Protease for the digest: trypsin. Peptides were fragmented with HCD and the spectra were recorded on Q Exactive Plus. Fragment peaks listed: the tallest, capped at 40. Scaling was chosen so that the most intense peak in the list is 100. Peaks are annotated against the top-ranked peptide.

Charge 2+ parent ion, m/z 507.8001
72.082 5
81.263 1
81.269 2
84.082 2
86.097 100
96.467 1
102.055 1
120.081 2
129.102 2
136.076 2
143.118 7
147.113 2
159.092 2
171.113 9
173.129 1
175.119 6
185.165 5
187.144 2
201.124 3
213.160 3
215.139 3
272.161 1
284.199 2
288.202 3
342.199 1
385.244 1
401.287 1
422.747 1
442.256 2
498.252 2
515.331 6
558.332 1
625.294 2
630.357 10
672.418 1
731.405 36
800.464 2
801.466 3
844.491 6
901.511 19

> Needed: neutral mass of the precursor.
A neutral mass of 1013.586 Da follows from (m/z − 1.00728) × 2.

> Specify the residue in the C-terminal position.
Residue: arginine (R).

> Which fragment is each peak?
175.119 (y1 +R); 288.202 (y2 +I); 401.287 (y3 +L); 515.331 (y4 +N); 630.357 (y5 +D); 731.405 (y6 +T); 844.491 (y7 +I); 422.747 (y7^2); 901.511 (y8 +G); 171.113 (b2 +LG); 284.199 (b3 +I); 385.244 (b4 +T); 442.256 (y8-H2O^2); 143.118 (a2); 187.144 (int IT-CO); 215.139 (int IT); 272.161 (int GIT); 86.097 (immonium L/I)

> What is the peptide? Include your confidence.
LGITDNLIR, 0.99

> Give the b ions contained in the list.
b2, b3 and b4.

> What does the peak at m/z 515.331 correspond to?
The ion at m/z 515.331 is y4, corresponding to the last 4 residues (NLIR), charge 1+.

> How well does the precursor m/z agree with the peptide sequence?
The computed m/z is 507.8007; the error is therefore -1.3 ppm.